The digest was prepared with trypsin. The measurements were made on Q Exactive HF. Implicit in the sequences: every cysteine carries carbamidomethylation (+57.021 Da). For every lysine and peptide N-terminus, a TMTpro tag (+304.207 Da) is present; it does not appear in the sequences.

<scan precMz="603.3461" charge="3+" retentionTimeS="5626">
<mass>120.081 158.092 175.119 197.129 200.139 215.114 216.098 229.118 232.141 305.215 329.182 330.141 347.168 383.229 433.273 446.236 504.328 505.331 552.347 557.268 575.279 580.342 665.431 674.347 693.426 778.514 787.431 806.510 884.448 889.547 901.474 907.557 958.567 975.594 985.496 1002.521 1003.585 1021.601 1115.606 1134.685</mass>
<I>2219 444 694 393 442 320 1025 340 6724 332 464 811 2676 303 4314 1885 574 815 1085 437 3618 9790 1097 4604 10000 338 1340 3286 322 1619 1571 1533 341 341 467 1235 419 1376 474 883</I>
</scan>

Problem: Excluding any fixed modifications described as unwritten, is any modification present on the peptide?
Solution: Yes, the following: deamidation on N11.

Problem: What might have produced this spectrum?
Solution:
1. QFLLTNLVEVN[Deamidated]GR (very strong)

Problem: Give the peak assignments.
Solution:
| m/z | ion |
|---|---|
| 175.119 | y1 |
| 232.141 | y2 |
| 347.168 | y3 |
| 446.236 | y4 |
| 575.279 | y5 |
| 674.347 | y6 |
| 787.431 | y7 |
| 901.474 | y8 |
| 1002.521 | y9 |
| 1115.606 | y10 |
| 433.273 | b1 |
| 580.342 | b2 |
| 693.426 | b3 |
| 806.510 | b4 |
| 907.557 | b5 |
| 1021.601 | b6 |
| 1134.685 | b7 |
| 158.092 | y1-NH3 |
| 215.114 | y2-NH3 |
| 330.141 | y3-NH3 |
| 557.268 | y5-H2O |
| 884.448 | y8-NH3 |
| 985.496 | y9-NH3 |
| 889.547 | b5-H2O |
| 1003.585 | b6-H2O |
| 552.347 | a2 |
| 665.431 | a3 |
| 778.514 | a4 |
| 216.098 | internal TN |
| 229.118 | internal VE |
| 329.182 | internal LTN |
| 120.081 | imm. F |
| 305.215 | tag ion |

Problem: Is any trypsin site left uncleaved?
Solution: The peptide contains none.

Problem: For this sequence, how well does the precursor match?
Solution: Expected m/z 603.3461; deviation 0.0 ppm.